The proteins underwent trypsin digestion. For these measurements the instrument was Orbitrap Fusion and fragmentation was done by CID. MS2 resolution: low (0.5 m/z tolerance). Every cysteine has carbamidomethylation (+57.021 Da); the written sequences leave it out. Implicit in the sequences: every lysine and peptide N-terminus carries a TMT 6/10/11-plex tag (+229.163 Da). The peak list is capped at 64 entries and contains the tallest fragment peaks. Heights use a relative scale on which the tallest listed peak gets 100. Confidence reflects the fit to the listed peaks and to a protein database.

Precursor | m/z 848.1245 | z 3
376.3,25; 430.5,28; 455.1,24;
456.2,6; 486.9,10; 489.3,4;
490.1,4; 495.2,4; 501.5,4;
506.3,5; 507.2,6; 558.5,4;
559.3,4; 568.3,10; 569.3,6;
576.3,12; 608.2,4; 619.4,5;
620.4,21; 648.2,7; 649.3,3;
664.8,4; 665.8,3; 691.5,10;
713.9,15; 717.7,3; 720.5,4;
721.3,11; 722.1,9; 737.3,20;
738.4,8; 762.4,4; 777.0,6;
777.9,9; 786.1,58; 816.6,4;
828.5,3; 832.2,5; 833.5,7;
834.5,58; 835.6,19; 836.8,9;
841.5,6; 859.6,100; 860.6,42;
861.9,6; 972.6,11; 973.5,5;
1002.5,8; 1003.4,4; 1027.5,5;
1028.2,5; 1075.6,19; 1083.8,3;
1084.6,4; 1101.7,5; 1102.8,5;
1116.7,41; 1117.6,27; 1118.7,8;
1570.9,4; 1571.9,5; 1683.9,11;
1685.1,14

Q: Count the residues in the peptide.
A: Number of residues: 19.

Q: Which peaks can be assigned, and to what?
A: y1 (376.3); y2 (489.3); y3 (576.3); y4 (691.5); y6 (859.6); y6^2+ (430.5); y7 (972.6); y7^2+ (486.9); y8 (1101.7); y9^2+ (608.2); y11^2+ (713.9); b3 (501.5); b5 (834.5); b7 (1002.5); b8 (1116.7); b11^2+ (721.3); b12 (1570.9); b12^2+ (786.1); b13 (1683.9); b17^2+ (1027.5); y3-H2O (558.5); y6-H2O (841.5); b12-H2O^2+ (777.0); b13-H2O^2+ (833.5); a4 (620.4); b5 M+1 (835.6); y6 M+1 (860.6); y7 M+1 (973.5); b7 M+1 (1003.4); b8 M+1 (1117.6); b13 M+1 (1685.1)

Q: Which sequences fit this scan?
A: AAEFWPANPDLELPADSLK - 0.99

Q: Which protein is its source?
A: GH3 auxin-responsive promoter-binding protein (PAPYR_4907, A0ABQ8UL01), residues 288 to 306.